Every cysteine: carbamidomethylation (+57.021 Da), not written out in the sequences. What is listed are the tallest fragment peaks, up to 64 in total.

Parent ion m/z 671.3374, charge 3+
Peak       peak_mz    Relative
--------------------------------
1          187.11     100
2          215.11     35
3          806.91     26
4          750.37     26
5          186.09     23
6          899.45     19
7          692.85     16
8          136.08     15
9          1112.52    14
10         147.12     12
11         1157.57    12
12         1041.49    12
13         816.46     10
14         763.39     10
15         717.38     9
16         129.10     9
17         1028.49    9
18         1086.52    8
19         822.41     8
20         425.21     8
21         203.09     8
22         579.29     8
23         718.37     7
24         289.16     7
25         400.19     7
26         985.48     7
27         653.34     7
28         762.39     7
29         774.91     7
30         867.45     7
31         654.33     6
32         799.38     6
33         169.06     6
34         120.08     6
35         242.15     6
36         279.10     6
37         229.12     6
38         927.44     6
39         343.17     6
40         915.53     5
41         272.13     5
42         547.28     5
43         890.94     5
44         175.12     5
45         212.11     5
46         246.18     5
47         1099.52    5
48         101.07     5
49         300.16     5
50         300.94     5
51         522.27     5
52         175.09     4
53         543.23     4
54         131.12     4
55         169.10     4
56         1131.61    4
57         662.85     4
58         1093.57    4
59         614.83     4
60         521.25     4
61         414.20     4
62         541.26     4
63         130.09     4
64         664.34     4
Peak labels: y1 +K at 147.12; y2 +V at 246.18; y4 +EM(ox) at 522.27; y7 +GKD at 822.41; y8 +Y at 985.48; y9 +T at 1086.52; y10 +A at 1157.57; y10++ at 579.29; y12++ +GI at 664.34; y13++ +G at 692.85; y14++ +D at 750.37; y15++ +L at 806.91; y17++ +GQ at 899.45; b2 +DV at 215.11; b3 +G at 272.13; b4 +Q at 400.19; y1-H2O at 129.10; y1-NH3 at 130.09; y10-CH4SO at 1093.57; y14-CH4SO++ at 718.37; y15-CH4SO++ at 774.91; y17-CH4SO++ at 867.45; y17-NH3++ at 890.94; a2 at 187.11; int GQ at 186.09; int LD at 229.12; int QL at 242.15; int LDGG at 343.17; int GQLD at 414.20; immonium Q at 101.07; immonium Y at 136.08
Best hit: DVGQLDGGIATYGKDEM(ox)VK (confidence 99%)
Mods: oxidation on M17
Monoisotopic mass: 2010.9568 Da
Precursor error: +16.7 ppm
Explained intensity: 66%
Bond coverage: 13 of 18
Source protein: tRNA uridine(34) hydroxylase (ybfQ, A0A1D2JTH6)
Position in protein: 202-220
Taxon: Brochothrix thermosphacta
Stretches of unproven order: D1-V2, G8-I9, G13-D15, E16-M17

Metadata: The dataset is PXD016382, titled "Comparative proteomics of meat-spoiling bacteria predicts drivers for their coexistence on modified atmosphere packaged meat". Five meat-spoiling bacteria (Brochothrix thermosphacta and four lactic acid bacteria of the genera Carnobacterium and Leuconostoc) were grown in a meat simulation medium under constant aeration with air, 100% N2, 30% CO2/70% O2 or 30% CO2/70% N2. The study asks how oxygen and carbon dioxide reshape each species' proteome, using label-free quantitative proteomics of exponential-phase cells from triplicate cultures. Sample details: material: bacterial cells; medium: meat simulation medium; time: exponential growth phase. The protease here was trypsin. Run on Q Exactive HF-X, fragmented with HCD.